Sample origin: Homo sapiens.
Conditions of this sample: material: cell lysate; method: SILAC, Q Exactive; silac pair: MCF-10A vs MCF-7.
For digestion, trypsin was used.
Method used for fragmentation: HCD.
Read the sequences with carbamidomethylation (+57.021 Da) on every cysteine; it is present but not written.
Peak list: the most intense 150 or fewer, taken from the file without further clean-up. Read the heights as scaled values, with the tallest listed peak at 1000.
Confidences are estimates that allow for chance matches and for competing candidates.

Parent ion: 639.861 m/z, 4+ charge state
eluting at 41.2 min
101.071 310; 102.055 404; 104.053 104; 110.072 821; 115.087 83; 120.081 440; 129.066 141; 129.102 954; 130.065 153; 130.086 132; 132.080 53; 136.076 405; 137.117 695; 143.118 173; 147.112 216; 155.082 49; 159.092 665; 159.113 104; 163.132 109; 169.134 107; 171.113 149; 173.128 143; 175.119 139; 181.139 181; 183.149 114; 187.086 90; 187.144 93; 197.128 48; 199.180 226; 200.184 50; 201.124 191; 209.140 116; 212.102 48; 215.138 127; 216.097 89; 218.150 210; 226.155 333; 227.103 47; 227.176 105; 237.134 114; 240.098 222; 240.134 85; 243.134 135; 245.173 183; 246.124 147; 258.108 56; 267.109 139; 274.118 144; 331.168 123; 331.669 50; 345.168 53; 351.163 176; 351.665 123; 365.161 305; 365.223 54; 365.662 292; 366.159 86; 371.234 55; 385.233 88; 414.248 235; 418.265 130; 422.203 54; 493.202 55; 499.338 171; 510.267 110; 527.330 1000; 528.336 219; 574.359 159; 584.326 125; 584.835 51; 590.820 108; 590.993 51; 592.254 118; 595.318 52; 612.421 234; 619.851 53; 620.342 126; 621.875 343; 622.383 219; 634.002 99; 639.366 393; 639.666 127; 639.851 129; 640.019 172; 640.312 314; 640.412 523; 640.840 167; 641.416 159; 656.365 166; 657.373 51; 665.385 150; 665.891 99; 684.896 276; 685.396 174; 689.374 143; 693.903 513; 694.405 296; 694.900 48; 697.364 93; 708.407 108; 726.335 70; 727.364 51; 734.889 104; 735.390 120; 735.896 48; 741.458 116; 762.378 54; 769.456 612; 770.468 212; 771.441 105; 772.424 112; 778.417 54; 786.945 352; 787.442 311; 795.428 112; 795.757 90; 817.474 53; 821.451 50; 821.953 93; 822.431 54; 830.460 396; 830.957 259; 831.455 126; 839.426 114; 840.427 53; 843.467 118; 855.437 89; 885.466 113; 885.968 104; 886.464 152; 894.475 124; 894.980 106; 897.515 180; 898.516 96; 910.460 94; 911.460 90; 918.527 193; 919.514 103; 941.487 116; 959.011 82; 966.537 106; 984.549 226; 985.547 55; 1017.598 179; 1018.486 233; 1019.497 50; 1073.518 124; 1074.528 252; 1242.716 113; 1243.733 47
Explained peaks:
  147.112 y1
  218.150 y2
  159.113 y3++
  418.265 y4
  574.359 y6
  689.374 y7
  817.474 y8
  918.527 y9
  1017.598 y10
  621.875 y12++
  665.385 y13++
  693.903 y14++
  786.945 y15++
  830.460 y16++
  894.475 y17++
  959.011 y18++
  414.248 b4
  527.330 b5
  769.456 b7
  385.233 b7++
  897.515 b8
  984.549 b9
  129.102 y1-H2O
  130.086 y1-NH3
  201.124 y2-NH3
  684.896 y14-H2O++
  778.417 y15-NH3++
  821.451 y16-H2O++
  821.953 y16-NH3++
  885.466 y17-H2O++
  966.537 b9-H2O
  697.364 b13-H2O++
  499.338 a5
  741.458 a7
  101.071 imm(Q)
  102.055 imm(E)
  159.092 imm(W)
  528.336 b5 13C
  665.891 y13++ 13C
  685.396 y14-H2O++ 13C
  694.405 y14++ 13C
  787.442 y15++ 13C
  830.957 y16++ 13C
  831.455 y16++ 13C2
  885.968 y17-H2O++ 13C
  886.464 y17-H2O++ 13C2
  894.980 y17++ 13C
  898.516 b8 13C
  985.547 b9 13C
Interpretation: GRTVIIEQSWGSPKVTKDGVTVAK (secure, 99%)
Modifications: none
Formula: C113H190N32O35
Calculated monoisotopic mass: 2555.4071 Da
Explained intensity: 44%
From protein: 60 kDa heat shock protein, mitochondrial (HSPD1, P10809)
Organism: Homo sapiens
Observed mass: 2555.415 Da
Order not fixed by the main ion series: G1-V4, P13-K14, G19-V20